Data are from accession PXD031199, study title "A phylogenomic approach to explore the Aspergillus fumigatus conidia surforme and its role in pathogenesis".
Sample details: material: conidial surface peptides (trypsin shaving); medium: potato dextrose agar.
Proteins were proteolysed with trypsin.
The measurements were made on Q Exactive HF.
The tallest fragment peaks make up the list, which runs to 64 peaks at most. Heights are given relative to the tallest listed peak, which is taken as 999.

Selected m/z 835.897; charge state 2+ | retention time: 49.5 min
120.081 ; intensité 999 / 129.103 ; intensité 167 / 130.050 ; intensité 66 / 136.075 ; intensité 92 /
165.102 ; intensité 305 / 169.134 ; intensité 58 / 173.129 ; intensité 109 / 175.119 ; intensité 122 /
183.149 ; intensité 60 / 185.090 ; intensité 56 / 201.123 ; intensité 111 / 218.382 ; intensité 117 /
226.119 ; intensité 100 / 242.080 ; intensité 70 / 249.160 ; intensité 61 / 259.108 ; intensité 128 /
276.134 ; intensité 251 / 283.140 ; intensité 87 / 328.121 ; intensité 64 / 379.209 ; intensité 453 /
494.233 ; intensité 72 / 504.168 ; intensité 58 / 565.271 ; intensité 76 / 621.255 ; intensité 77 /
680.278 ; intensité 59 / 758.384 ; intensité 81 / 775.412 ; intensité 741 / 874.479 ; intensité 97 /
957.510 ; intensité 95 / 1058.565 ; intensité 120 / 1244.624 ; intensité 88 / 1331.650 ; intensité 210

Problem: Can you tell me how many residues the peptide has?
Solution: 15 residues in total.

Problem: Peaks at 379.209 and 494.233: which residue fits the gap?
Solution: That is a gap of 115.024, so it matches aspartate (D) (residue mass 115.027).

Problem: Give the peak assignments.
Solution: y1 at 175.119, y3 at 379.209, y4 at 494.233, y5 at 565.271, y7 at 775.412, y8 at 874.479, b2 at 276.134, y7-17 at 758.384, y9-64 at 957.510, y10-64 at 1058.565, y12-64 at 1244.624, b2-17 at 259.108, immonium F at 120.081

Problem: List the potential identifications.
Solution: FQSGETM[+15.9949]VPLADFGR, secure

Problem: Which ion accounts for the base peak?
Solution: m/z: 120.081 | Ion: immonium F | Description: the immonium ion of phenylalanine

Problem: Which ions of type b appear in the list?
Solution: b2.

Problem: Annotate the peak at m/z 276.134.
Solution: m/z 276.134 is b2: the first 2 residues (FQ), charge 1+.